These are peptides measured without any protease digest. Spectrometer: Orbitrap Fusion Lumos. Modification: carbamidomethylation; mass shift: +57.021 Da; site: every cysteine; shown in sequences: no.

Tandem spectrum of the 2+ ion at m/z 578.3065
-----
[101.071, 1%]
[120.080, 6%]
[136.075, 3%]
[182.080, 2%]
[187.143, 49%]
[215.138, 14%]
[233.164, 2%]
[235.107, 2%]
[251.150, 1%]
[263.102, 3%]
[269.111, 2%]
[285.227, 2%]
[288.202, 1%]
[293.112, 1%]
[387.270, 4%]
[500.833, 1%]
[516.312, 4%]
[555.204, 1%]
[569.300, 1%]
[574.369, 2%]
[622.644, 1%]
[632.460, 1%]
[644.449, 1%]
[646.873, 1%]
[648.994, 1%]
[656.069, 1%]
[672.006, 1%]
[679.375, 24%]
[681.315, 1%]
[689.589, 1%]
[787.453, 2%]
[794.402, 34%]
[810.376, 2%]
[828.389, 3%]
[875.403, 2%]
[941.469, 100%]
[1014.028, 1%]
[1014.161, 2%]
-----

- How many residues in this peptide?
  The peptide has 9 residues.

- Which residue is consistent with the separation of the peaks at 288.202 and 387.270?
  A gap of 99.068 fits valine (V), residue mass 99.068.

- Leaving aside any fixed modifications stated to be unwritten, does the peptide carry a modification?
  No modifications to list.

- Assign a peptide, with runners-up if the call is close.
  #1 TLFDYEVRL (prob. 0.99)

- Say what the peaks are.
  120.080 [immonium F]; 136.075 [immonium Y]; 187.143 [a2]; 215.138 [b2]; 235.107 [FD-CO internal]; 263.102 [FD internal]; 288.202 [y2]; 293.112 [YE internal]; 387.270 [y3]; 516.312 [y4]; 555.204 [FDYE internal]; 569.300 [p-H2O^2]; 679.375 [y5]; 794.402 [y6]; 941.469 [y7]

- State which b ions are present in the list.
  b2.